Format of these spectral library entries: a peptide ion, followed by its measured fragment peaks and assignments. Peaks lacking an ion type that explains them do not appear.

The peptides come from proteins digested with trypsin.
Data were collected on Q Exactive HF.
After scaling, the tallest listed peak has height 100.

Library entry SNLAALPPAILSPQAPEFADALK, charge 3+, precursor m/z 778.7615
m/z=120.081 intensity=13 id=immonium F,
m/z=129.102 intensity=14 id=y1-H2O,
m/z=147.113 intensity=16 id=y1,
m/z=202.082 intensity=100 id=b2,
m/z=266.150 intensity=52 id=int(PPA),
m/z=282.181 intensity=20 id=int(ALP),
m/z=297.155 intensity=33 id=b3-H2O,
m/z=315.165 intensity=35 id=b3,
m/z=331.233 intensity=19 id=y3,
m/z=374.168 intensity=16 id=int(PEF),
m/z=379.234 intensity=64 id=int(ALPP),
m/z=440.214 intensity=14 id=b5-NH3,
m/z=446.261 intensity=15 id=y4,
m/z=457.240 intensity=22 id=b5,
m/z=492.319 intensity=44 id=int(PPAIL),
m/z=560.236 intensity=17 id=int(PEFAD),
m/z=570.324 intensity=22 id=b6,
m/z=579.353 intensity=31 id=int(PPAILS),
m/z=890.461 intensity=65 id=y8,
m/z=961.495 intensity=21 id=y9,
m/z=1186.616 intensity=37 id=y11
Probability: 99%

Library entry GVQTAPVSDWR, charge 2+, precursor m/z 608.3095
m/z=129.102 intensity=100 id=a2,
m/z=157.097 intensity=19 id=b2,
m/z=175.119 intensity=29 id=y1,
m/z=361.197 intensity=81 id=y2,
m/z=386.203 intensity=12 id=b4,
m/z=759.382 intensity=71 id=y6,
m/z=830.416 intensity=13 id=y7,
m/z=931.463 intensity=14 id=y8
Probability: 99%

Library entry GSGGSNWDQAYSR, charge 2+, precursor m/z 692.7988
m/z=136.076 intensity=43 id=immonium Y,
m/z=145.061 intensity=19 id=b2,
m/z=159.091 intensity=36 id=immonium W,
m/z=175.119 intensity=85 id=y1,
m/z=184.072 intensity=20 id=b3-H2O,
m/z=262.150 intensity=26 id=y2,
m/z=425.214 intensity=46 id=y3,
m/z=496.248 intensity=52 id=y4,
m/z=624.312 intensity=87 id=y5,
m/z=739.336 intensity=100 id=y6,
m/z=925.413 intensity=66 id=y7,
m/z=1039.448 intensity=42 id=y8
Probability: 99%